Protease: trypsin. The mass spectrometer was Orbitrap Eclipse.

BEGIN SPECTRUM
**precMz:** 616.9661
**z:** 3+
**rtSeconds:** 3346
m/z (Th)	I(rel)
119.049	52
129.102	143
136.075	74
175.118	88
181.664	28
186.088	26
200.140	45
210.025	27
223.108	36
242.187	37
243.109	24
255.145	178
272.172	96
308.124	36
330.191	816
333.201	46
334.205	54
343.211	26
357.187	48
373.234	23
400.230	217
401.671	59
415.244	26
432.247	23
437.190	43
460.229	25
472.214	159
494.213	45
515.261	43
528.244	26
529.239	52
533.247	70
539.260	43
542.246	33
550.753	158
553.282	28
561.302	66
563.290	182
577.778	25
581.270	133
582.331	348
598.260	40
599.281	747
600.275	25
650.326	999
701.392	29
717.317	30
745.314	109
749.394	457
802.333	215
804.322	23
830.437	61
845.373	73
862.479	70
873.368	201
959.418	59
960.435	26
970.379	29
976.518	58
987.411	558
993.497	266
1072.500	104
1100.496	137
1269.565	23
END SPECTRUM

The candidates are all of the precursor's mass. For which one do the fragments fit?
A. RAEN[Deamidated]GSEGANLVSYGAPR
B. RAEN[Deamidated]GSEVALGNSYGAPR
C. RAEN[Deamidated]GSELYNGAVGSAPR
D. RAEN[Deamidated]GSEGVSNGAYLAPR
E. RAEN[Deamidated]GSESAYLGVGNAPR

Candidate A.

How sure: almost certain
Matched peaks:
  175.12 y1
  272.17 y2
  343.21 y3
  400.23 y4
  563.29 y5
  650.33 y6
  749.39 y7
  862.48 y8
  976.52 y9
  357.19 b3
  472.21 b4
  529.24 b5
  745.31 b7
  802.33 b8
  401.67 b8++
  873.37 b9
  437.19 b9++
  987.41 b10
  494.21 b10++
  1100.50 b11
  550.75 b11++
  255.15 y2-NH3
  598.26 b6-H2O
  970.38 b10-NH3
  542.25 b11-NH3++
  1269.57 b13-NH3
  717.32 a7
  845.37 a9
  959.42 a10
  1072.50 a11
  186.09 int AN
  243.11 int GAN
  308.12 int SYG
  136.08 Y immonium